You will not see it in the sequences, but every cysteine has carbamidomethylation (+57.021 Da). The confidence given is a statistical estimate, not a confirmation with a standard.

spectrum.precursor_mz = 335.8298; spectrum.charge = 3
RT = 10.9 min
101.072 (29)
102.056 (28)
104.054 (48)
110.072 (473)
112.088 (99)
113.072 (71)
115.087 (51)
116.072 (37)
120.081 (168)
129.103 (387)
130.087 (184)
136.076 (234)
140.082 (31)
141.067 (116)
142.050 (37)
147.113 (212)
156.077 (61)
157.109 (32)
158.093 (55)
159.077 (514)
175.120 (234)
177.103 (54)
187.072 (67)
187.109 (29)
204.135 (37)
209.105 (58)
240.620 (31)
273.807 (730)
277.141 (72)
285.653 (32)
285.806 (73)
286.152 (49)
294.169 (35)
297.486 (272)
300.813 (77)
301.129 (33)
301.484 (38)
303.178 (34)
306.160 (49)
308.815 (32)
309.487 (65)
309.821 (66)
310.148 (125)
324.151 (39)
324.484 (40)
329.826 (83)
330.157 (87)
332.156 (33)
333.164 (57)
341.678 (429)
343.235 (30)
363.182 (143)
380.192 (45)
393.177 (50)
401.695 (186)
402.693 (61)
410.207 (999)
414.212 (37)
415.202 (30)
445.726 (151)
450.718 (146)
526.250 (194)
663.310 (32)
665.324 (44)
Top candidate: DAHRYGMR, 99%
PTMs: none; Mass error: +6.5 ppm; Share of listed intensity explained: 66%; Cleavages seen: 7 of 7; Taxon: Homo sapiens; Residues whose order the peaks leave open: none
Assignments: y6++ = 410.207; y6+++ = 273.807; a2 = 159.077; imm(H) = 110.072; y5++ = 341.678; y7+++ = 297.486; imm(Y) = 136.076; y1 = 175.120; y4 = 526.250; y6-NH3++ = 401.695; y7++ = 445.726; y3 = 363.182; imm(R-NH3) = 112.088; p-NH3+++ = 330.157; p-H2O+++ = 329.826; b2 = 187.072; internal AH = 209.105; y5-NH3++ = 333.164; y1-NH3 = 158.093; y2 = 306.160; imm(M) = 104.054; y5-NH3 = 665.324; internal HR = 294.169; y1-H2O = 157.109; b4++ = 240.620

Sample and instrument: Sample organism: Homo sapiens. Sample conditions: method: Q Exactive, LC-MS/MS. Protease used: trypsin. These are HCD spectra.